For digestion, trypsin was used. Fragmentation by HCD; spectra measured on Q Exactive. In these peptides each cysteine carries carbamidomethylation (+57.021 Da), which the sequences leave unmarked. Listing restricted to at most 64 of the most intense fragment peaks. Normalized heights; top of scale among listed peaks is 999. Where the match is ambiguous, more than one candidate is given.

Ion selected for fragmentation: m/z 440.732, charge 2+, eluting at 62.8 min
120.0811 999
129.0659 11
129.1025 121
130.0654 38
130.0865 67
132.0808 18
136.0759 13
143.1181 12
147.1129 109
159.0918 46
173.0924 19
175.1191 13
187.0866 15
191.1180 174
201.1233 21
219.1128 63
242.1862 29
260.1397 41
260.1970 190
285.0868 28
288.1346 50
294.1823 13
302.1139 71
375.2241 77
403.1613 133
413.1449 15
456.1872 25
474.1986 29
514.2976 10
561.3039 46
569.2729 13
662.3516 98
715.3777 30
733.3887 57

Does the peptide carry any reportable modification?
No reportable modification.

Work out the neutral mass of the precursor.
879.449 Da; that is (m/z − 1.00728) times 2.

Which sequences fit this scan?
1. FATWDLK (high, 99%)

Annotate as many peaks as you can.
120.0811 (immonium F) | 260.1970 (y2) | 191.1180 (a2) | 403.1613 (int(TWD)) | 129.1025 (y1-18) | 147.1129 (y1) | 662.3516 (y5) | 375.2241 (y3) | 302.1139 (int(WD)) | 130.0865 (y1-17) | 219.1128 (b2) | 733.3887 (y6) | 288.1346 (int(TW)) | 159.0918 (immonium W) | 561.3039 (y4) | 260.1397 (int(TW-28)) | 715.3777 (y6-18) | 474.1986 (int(ATWD)) | 242.1862 (y2-18) | 173.0924 (int(AT))

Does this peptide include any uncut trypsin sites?
The peptide contains none.